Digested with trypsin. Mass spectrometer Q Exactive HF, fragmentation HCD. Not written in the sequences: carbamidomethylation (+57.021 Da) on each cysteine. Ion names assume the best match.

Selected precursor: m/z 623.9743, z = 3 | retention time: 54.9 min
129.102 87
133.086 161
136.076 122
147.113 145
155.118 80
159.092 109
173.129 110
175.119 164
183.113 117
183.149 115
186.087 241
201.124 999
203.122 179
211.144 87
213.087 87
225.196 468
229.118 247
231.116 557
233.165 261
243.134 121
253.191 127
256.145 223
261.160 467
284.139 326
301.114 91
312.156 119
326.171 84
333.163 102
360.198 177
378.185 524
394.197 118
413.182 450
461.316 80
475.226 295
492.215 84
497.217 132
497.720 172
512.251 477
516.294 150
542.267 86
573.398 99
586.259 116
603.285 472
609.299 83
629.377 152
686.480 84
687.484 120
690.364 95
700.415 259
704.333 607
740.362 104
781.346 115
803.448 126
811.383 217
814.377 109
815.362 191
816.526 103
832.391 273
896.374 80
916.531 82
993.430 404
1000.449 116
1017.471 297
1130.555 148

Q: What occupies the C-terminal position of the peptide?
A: That is arginine (R).

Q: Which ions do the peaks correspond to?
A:
* 175.119 = y1 +R
* 360.198 = y3 +NA
* 475.226 = y4 +D
* 603.285 = y5 +Q
* 704.333 = y6 +T
* 832.391 = y7 +Q
* 1017.471 = y9 +GQ
* 1130.555 = y10 +I
* 229.118 = b2 +DL
* 326.171 = b3 +P
* 512.251 = b4 +W
* 740.362 = b6 +EV
* 586.259 = y5-NH3
* 814.377 = y7-H2O
* 815.362 = y7-NH3
* 1000.449 = y9-NH3
* 201.124 = a2
* 301.114 = int DNA
* 413.182 = int PWE
* 159.092 = Imm-W

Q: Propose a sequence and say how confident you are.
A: DLPWEVIGQQTQDNAR 0.99

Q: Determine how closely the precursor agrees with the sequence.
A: By calculation the m/z is 623.9745, which means an error of -0.3 ppm.

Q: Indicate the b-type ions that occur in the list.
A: b2, b3, b4 and b6.

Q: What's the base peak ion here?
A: The annotation at m/z 201.124 is a2, which stands for the first 2 residues (DL), charge 1+, minus CO.